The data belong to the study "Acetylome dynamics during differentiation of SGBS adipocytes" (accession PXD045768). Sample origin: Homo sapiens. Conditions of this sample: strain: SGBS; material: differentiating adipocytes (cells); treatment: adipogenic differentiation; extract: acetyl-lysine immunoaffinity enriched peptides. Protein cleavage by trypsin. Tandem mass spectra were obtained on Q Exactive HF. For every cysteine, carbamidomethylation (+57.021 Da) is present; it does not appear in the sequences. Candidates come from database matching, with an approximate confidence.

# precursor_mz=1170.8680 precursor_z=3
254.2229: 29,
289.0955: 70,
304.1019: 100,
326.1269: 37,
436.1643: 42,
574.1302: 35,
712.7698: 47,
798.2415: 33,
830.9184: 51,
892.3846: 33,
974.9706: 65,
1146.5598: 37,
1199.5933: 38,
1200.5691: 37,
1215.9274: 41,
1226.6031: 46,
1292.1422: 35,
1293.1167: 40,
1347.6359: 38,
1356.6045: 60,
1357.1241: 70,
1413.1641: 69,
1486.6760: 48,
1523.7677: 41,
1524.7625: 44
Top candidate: unidentified